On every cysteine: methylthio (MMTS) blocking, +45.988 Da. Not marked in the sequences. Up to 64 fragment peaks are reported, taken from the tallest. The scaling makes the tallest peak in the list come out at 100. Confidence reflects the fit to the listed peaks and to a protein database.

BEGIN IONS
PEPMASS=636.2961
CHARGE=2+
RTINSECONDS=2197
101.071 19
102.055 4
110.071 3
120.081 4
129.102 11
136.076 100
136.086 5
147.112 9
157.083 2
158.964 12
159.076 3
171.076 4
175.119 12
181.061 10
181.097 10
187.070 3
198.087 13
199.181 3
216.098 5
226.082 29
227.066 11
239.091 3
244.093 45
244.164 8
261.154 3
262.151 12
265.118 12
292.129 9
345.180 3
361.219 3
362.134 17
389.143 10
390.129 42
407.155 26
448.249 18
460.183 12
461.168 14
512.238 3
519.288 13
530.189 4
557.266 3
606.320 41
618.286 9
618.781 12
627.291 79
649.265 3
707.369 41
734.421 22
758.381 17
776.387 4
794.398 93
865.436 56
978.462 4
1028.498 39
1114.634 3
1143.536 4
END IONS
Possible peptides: {"QDYASTSASVSR": 0.99}
Calculated mass: 1270.5790 Da | Precursor mass error: -1.0 ppm | Bonds covered: 11 of 11 | Protein: SLAIN motif-containing protein 1 (SLAIN1, Q8ND83) | Species: Homo sapiens | Order taken from the database: none
Peak assignments: y1+ (175.119), y2+ (262.151), y3+ (361.219), y4+ (448.249), y5+ (519.288), y6+ (606.320), y7+ (707.369), y8+ (794.398), y9+ (865.436), y10+ (1028.498), y11+ (1143.536), b2+ (244.093), b3+ (407.155), y7-H2O++ (345.180), y8-H2O+ (776.387), b2-H2O+ (226.082), b2-NH3+ (227.066), b3-H2O+ (389.143), b3-NH3+ (390.129), b4-H2O+ (460.183), b4-NH3+ (461.168), a1+ (101.071), a2+ (216.098), parent-H2O++ (627.291), internal-AS (159.076), Imm-Y (136.076)

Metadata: The sample material stems from Homo sapiens. The sample: strain: HEK293T; material: cells (anti-FLAG immunoprecipitate); time: 48 h after transfection; extract: glycine eluate, trypsin digest. Protease used: trypsin. Which instrument and fragmentation? Q Exactive and HCD.